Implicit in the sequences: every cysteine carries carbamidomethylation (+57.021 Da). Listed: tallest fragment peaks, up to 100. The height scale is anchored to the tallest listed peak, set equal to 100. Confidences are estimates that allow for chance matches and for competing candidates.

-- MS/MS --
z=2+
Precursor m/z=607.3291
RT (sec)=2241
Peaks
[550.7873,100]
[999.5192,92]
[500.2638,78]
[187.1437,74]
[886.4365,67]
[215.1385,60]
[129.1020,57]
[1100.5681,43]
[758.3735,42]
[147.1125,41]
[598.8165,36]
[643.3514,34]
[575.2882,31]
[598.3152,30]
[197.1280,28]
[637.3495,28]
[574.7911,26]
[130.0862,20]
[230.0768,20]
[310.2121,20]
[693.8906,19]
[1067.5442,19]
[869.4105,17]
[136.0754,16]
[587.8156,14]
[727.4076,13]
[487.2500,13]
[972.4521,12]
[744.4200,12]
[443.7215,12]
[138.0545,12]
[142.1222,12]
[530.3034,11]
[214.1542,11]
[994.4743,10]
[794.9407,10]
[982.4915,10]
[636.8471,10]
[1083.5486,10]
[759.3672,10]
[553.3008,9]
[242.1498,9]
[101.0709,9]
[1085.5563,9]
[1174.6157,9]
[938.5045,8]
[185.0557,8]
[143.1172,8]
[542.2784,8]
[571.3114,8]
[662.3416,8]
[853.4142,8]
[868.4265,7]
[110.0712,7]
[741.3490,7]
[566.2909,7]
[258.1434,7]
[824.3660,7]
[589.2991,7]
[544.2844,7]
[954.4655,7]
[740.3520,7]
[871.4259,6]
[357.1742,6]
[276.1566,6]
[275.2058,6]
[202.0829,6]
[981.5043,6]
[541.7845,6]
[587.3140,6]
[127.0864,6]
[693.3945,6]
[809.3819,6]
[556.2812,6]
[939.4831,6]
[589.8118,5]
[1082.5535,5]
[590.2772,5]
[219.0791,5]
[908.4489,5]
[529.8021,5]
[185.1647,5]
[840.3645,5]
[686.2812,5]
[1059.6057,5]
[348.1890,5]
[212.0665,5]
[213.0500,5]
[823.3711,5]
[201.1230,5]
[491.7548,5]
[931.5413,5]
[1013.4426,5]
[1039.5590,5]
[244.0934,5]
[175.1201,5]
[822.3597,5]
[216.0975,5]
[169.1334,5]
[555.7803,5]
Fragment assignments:
y1 147.11
y2 276.16
y4 487.25
y5 643.35
y6 758.37
y7 886.44
y7^2 443.72
y8 999.52
y8^2 500.26
y9 1100.57
y9^2 550.79
b2 215.14
b5 571.31
b6 727.41
b8 938.50
b9 1067.54
y1-18 129.10
y1-17 130.09
y2-18 258.14
y6-17 741.35
y7-18 868.43
y7-17 869.41
y8-18 981.50
y8-17 982.49
y8-17^2 491.75
y9-18 1082.55
y9-17 1083.55
y9-18^2 541.78
y9-17^2 542.28
b2-18 197.13
b3-18 310.21
b5-18 553.30
a2 187.14
precursor-17^2 598.82
int(LQ-28) 214.15
int(QD-28) 216.10
int(LQ) 242.15
int(QD) 244.09
int(LQD) 357.17
imm Q 101.07
Hits:
1. ITLQDRPNEK 99%
PTMs: none
Elemental formula: C51H88N16O18
Mass error: -2.1 ppm
Cleavages seen: 8 of 9

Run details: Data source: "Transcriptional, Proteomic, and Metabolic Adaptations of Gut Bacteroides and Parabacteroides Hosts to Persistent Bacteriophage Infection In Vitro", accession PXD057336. Enzyme used for proteolysis: trypsin. Fragmentation was carried out by HCD, with Orbitrap Exploris 480 as the instrument.